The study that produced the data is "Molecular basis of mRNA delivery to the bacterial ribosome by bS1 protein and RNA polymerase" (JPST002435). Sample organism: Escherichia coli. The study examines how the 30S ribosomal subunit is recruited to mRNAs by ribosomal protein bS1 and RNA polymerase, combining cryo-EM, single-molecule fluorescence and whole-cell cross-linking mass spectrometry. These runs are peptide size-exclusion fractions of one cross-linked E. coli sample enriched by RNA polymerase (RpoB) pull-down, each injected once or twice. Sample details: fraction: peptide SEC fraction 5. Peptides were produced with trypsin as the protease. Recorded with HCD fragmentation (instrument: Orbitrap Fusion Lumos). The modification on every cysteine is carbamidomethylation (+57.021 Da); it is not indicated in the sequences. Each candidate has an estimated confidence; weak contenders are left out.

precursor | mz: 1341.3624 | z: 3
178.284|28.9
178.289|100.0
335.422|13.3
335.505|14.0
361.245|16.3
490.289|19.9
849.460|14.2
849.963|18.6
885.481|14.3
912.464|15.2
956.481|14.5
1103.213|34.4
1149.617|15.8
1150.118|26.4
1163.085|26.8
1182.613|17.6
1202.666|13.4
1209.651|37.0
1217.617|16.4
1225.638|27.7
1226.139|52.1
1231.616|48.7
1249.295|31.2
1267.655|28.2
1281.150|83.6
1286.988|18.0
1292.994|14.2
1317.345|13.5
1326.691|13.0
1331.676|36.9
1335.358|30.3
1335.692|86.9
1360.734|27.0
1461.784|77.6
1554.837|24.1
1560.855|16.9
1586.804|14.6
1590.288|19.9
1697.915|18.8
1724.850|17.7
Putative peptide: VKESLEQRPDVEQADVSITEAHVTGTASAEQLIETIK 0.90
Modified residues: none
Molecular formula: C171H285N47O64
Precursor mass error: +4.0 ppm
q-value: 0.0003
Precursor neutral mass: 4021.065 Da
Residues the ladder does not order: V1-D10, V11-D15, S17-A21, G25-T26, A27-I33, T35-K37
Labelled peaks:
* 1335.69 = precursor-NH3³⁺
* 1281.15 = b23²⁺
* 1461.78 = y14
* 1231.62 = b22²⁺
* 1331.68 = b24²⁺
* 1335.36 = precursor-H2O³⁺
* 1360.73 = y13
* 1163.09 = b21²⁺
* 1150.12 = y22²⁺+i
* 490.29 = y4
* 1697.92 = y16
* 849.96 = y16²⁺+i
* 1724.85 = b15
* 1182.61 = b10
* 1560.86 = y15
* 361.25 = y3
* 1149.62 = y22²⁺
* 912.46 = b16²⁺
* 849.46 = y16²⁺
* 1202.67 = y11